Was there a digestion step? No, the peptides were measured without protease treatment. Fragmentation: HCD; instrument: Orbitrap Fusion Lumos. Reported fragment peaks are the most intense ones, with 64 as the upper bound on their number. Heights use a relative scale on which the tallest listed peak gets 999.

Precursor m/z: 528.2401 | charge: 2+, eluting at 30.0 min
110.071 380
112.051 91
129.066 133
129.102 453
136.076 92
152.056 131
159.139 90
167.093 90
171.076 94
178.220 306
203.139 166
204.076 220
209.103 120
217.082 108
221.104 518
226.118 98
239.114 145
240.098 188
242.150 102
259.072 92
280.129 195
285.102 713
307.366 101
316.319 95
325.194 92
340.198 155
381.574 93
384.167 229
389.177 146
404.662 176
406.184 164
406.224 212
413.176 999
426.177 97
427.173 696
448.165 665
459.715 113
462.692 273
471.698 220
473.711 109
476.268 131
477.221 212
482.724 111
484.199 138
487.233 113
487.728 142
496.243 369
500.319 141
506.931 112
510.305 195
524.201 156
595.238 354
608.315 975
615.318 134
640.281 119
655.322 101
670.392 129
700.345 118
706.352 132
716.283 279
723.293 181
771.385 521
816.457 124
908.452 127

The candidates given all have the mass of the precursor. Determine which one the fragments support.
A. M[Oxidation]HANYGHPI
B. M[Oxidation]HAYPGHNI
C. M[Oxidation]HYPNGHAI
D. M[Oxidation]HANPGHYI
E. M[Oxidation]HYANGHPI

Answer: C, M[Oxidation]HYPNGHAI. Count of matched b and y ions: 5 for A, 5 for B, 9 for C, 5 for D and 6 for E.

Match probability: 0.99
Peak labels: 203.139 -> y2; 340.198 -> y3; 608.315 -> y6; 771.385 -> y7; 285.102 -> b2; 448.165 -> b3; 716.283 -> b6; 427.173 -> b7++; 462.692 -> b8++; 221.104 -> b2-CH4SO; 384.167 -> b3-CH4SO; 496.243 -> precursor-CH4SO++; 406.184 -> internal PNGH; 477.221 -> internal PNGHA; 110.071 -> immonium H; 136.076 -> immonium Y